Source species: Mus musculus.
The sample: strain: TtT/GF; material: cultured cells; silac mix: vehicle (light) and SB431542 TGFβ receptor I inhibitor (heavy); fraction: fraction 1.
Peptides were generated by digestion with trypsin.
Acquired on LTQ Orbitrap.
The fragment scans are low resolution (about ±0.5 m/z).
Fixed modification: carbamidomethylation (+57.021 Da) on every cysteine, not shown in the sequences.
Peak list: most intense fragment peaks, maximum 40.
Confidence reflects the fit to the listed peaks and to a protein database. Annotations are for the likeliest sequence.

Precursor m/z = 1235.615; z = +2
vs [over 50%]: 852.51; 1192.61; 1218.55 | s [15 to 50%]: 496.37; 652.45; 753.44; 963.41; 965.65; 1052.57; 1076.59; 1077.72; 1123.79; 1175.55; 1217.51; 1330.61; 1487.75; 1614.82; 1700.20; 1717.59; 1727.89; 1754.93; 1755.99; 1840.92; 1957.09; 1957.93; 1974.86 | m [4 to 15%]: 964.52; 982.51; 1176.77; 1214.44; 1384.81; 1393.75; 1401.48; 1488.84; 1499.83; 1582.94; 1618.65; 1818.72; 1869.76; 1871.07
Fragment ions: y4 = 496.37, y6 = 652.45, y7 = 753.44, y8 = 852.51, y9 = 965.65, y10 = 1052.57, y11 = 1123.79, y13 = 1384.81, y14 = 1499.83, y15 = 1614.82, y16 = 1727.89, y17 = 1840.92, b15 = 1618.65, b17 = 1818.72, b19 = 1974.86, b12-NH3 = 1330.61, b14-H2O = 1487.75, b19-H2O = 1957.09, b14-H2O isotope = 1488.84, b19-H2O isotope = 1957.93
Proposed sequence: QAADMILLDDNFASIVTGVEEGR[Label:13C(6)], probability 99%
Modifications: a heavy SILAC label on R23; Formula: C99[13C]6H170N28O38S; Theoretical neutral mass: 2469.2153 Da; Explained intensity: 48%; Bonds covered: 12 of 22